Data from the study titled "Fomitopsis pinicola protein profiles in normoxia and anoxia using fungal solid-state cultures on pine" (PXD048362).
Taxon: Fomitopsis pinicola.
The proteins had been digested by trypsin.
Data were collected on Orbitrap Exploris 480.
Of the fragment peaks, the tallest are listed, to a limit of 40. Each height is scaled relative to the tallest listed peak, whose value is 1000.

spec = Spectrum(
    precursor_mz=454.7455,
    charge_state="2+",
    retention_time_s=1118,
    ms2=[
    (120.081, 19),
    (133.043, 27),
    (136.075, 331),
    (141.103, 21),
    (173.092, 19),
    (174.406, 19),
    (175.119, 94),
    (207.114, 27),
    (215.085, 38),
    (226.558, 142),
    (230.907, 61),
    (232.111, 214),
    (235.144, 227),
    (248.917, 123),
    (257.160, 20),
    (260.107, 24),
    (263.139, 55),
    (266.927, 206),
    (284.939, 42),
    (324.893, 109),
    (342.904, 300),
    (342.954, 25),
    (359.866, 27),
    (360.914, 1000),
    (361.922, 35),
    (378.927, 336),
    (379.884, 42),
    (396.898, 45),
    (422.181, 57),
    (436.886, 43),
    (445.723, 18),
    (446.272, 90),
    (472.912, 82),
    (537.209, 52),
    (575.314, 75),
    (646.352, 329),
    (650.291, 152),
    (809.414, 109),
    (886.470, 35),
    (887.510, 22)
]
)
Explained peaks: 175.119 (y1) | 446.272 (y4) | 575.314 (y5) | 646.352 (y6) | 809.414 (y7) | 263.139 (b2) | 257.160 (y2-NH3) | 235.144 (a2) | 136.075 (imm. Y)
Call: VYAEATVR
Match confidence: firm
PTMs: none; Theoretical neutral mass: 907.4763 Da; Mass error: +0.1 ppm